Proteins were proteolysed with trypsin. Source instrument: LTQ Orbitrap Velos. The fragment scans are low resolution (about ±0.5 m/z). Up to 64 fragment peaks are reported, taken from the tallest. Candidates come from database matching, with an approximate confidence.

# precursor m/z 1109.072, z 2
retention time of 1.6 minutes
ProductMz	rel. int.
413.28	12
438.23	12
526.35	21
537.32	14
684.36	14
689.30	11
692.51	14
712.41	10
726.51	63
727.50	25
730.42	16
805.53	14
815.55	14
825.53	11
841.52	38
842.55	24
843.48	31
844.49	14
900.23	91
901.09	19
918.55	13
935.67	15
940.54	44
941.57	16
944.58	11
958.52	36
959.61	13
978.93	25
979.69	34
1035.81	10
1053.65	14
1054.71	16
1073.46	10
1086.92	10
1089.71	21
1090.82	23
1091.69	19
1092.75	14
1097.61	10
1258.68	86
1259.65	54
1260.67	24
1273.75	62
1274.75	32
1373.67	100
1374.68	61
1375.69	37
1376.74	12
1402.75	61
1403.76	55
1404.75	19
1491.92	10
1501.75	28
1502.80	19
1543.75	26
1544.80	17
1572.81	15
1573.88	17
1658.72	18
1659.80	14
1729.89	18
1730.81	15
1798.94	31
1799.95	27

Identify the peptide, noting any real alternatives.
FLSAPEAVEYGLVDSILTHR
Assignment confidence: firm, 99%

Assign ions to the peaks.
y16++ at 900.23, y6+ at 726.51, y11+ at 1273.75, y12+ at 1402.75, y12+ iso1 at 1403.76, y8+ at 940.54, y7+ at 841.52, y11+ iso1 at 1274.75, y16+ at 1798.94, y13+ at 1501.75, y16+ iso1 at 1799.95, y18++ at 978.93, y6+ iso1 at 727.50, y7+ iso1 at 842.55, y4+ at 526.35, y13+ iso1 at 1502.80, y14+ iso1 at 1573.88, y8+ iso1 at 941.57, y14+ at 1572.81, y17++ at 935.67, y9+ at 1053.65, b8+ at 815.55, y3+ at 413.28, b13+ at 1376.74, b9+ at 944.58, y19++ at 1035.81

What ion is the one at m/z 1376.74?
The identity of the m/z 1376.74 peak is b13+: the first 13 residues (FLSAPEAVEYGLV), charge 1+.

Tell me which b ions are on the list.
b8, b9 and b13.

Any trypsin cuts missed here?
Zero missed sites.

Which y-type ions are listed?
y3, y4, y6, y7, y8, y9, y11, y12, y13, y14, y16, y17, y18 and y19.